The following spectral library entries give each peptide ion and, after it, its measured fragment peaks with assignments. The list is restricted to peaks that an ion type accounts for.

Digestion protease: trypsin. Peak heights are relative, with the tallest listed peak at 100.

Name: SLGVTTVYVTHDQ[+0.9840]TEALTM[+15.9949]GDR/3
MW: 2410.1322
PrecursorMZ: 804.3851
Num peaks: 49
110.071 5 imm(H)
129.102 26 GV-28 internal
136.075 12 imm(Y)
157.096 5 GV internal
173.128 100 a2
175.118 18 y1
201.122 43 b2
235.144 4 VY-28 internal
239.113 4 TH internal
240.133 8 b3-18
258.144 55 b3
263.138 6 VY internal
329.217 20 a4
357.212 6 b4
364.185 4 TVY internal
440.248 8 b5-18
458.261 4 b5
465.234 6 TTVY internal
531.249 6 y5-64
595.249 9 y5
695.796 10 y12(2+)
708.328 4 y6
715.369 4 y7-64
746.320 9 y13(2+)
779.368 8 y7
845.385 11 y15-64(2+)
877.386 17 y15(2+)
894.924 4 y16-64(2+)
908.411 5 y8
926.923 4 y16(2+)
927.419 5 y16(2+)+i
977.446 9 y17(2+)
995.966 15 y18-64(2+)
1009.456 5 y9
1010.458 5 y9+i
1018.958 4 y18-18(2+)
1027.967 27 y18(2+)
1074.012 13 y20-64(2+)
1106.008 16 y20(2+)
1138.500 7 y10
1189.525 9 y11-64
1253.529 13 y11
1326.588 7 y12-64
1390.586 8 y12
1427.632 8 y13-64
1491.635 13 y13
1526.699 4 y14-64
1590.698 4 y14
1689.776 5 y15-64
How sure: 98%

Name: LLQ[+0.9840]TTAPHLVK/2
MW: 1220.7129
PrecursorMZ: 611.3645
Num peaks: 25
110.071 9 imm(H)
129.102 32 y1-18
130.086 14 y1-17
145.097 8 TA-28 internal
147.112 24 y1
155.081 8 TA-18 internal
173.092 8 TA internal
199.180 100 a2
215.138 10 LQ[+0.9840]-28 internal
227.175 48 b2
235.118 15 PH internal
243.133 10 LQ[+0.9840] internal
246.180 6 y2
348.201 5 PHL internal
359.262 5 y3
447.270 10 PHLV internal
489.270 5 y9-18(2+)
496.319 5 y4
593.376 51 y5
664.414 14 y6
765.460 22 y7
866.507 41 y8
977.538 15 y9-18
995.549 56 y9
1108.624 5 y10
How sure: 99%